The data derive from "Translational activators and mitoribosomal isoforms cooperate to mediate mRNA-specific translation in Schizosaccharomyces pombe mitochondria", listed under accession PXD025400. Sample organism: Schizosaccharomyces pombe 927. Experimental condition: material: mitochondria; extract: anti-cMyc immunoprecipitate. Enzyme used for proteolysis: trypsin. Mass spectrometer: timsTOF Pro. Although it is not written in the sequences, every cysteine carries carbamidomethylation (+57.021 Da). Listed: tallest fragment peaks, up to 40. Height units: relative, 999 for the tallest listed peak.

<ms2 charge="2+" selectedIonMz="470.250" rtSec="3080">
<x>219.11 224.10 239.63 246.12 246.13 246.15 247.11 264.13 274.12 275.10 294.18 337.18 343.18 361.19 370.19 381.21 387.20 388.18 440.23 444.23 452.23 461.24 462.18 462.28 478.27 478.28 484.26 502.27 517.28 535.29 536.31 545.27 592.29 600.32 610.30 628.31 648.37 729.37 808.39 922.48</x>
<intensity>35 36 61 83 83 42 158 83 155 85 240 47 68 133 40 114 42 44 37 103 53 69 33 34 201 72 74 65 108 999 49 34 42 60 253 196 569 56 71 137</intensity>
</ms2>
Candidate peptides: {"QYLGPSFK": "near certain"}
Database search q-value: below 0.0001 | Protein: Mitochondrial acidic protein mam33 (SPBC776.07, O94675) | Location: 211-218 | Protein's organism: Schizosaccharomyces pombe | Stretches of unproven order: Q1-Y2, F7-K8
Peak annotations: 239.63 (y4²⁺) | 264.13 (a2) | 274.12 (b2-H2O) | 275.10 (b2-NH3) | 294.18 (y2) | 381.21 (y3) | 387.20 (b3-H2O) | 444.23 (b4-H2O) | 461.24 (y4-NH3) | 478.27 (y4) | 517.28 (y5-H2O) | 535.29 (y5) | 628.31 (b6-H2O) | 648.37 (y6)